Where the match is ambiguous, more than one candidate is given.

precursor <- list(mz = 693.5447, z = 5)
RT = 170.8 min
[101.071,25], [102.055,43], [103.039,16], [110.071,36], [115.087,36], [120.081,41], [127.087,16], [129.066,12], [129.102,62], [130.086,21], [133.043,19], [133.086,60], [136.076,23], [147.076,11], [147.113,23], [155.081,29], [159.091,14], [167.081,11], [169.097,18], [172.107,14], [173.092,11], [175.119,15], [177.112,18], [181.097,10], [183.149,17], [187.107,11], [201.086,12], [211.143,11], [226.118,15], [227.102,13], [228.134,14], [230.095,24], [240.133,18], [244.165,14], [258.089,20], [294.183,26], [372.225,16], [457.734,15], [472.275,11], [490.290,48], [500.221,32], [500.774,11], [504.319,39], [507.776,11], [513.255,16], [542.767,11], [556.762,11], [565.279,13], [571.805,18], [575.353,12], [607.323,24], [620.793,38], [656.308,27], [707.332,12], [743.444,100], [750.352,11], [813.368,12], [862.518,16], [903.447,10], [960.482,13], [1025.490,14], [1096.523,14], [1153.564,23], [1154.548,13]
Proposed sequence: HRLT(ph)PQEGLQAPGGSLREEAQAGPC(cam)PAAPIFK - 90%
PTMs: phosphorylation on T4 and carbamidomethylation on C25
Monoisotopic mass: 3462.6868 Da
Bonds covered: 11 of 31
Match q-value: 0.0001
Peak assignments: 101.07: immonium Q, 102.06: immonium E, 110.07: immonium H, 120.08: immonium F, 129.10: y1-H2O, 130.09: y1-NH3, 133.04: immonium C(cam), 147.11: y1, 226.12: int APG, 240.13: int PAA, 294.18: y2, 372.23: y7²⁺, 490.29: b4-H3PO4, 500.22: b8²⁺, 500.77: y9²⁺, 504.32: y4, 507.78: b9-H3PO4²⁺, 556.76: b9²⁺, 571.81: b10-H3PO4²⁺, 575.35: y5, 607.32: b11-H3PO4²⁺, 620.79: b10²⁺, 656.31: b11²⁺, 743.44: y7, 813.37: b6

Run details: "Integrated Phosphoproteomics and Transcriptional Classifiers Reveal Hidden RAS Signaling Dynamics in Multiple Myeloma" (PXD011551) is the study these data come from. Species of origin: Homo sapiens. Experimental condition: health: multiple myeloma; strain: AMO-1; extract: phosphopeptide enrichment (Fe3+-IMAC). Enzymatic digestion was performed using trypsin. Setup: Q Exactive Plus, HCD.